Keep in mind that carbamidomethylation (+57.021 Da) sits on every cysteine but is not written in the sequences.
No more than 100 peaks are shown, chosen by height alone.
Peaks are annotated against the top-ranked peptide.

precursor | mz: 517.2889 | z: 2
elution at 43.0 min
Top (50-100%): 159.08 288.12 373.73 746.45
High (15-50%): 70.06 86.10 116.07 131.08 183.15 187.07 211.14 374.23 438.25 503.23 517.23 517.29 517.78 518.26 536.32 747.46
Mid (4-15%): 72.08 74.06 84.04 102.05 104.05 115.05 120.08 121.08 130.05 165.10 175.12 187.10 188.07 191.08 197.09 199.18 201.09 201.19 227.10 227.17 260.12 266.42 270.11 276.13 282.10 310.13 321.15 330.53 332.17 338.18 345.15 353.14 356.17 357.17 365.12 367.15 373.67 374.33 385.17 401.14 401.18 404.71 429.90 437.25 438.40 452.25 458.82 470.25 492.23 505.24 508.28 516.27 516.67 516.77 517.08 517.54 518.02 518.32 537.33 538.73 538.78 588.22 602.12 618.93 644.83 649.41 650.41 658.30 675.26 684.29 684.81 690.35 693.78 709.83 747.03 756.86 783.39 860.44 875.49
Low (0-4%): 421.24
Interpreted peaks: y1 +R = 175.12; y2 +Y = 338.18; y3 +V = 437.25; y4 +V = 536.32; y5 +I = 649.41; y6 +P = 746.45; y6²⁺ = 373.73; y7 +E = 875.49; y7²⁺ = 438.25; b2 +TG = 159.08; b3 +E = 288.12; b4 +P = 385.17; y2-NH3 = 321.15; b3-H2O = 270.11; a1 = 74.06; a2 = 131.08; a3 = 260.12; p-H2O²⁺ = 508.28; p²⁺ = 517.29; internal PI-CO = 183.15; internal GE = 187.07; internal PI = 211.14; imm(P) = 70.06; imm(V) = 72.08; imm(E-H2O) = 84.04; imm(L/I) = 86.10; imm(E) = 102.05; y6²⁺ iso1 = 374.23; y6 iso1 = 747.46
Likeliest peptide: TGEPIVVYR (99%)
Modified residues: none
Molecular formula: C47H76N12O14
Precursor error: +2.8 ppm
Bond coverage: 7 of 8

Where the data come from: The sample was sourced from Haloferax mediterranei ATCC 33500. Sample conditions: strain: R-4 (ATCC 33500); material: membrane fraction (detergent micelles); genotype: wild type; treatment: anaerobic with 50 mM nitrate (denitrifying); time: 6 days anaerobic incubation; medium: 20% salt water with 0.5% yeast extract; extract: Triton X-100 solubilised membrane proteins; method: reversed-phase peptide LC, positive ESI QTOF, Auto MS/MS. Enzyme used for proteolysis: trypsin. Fragmentation was done with CID.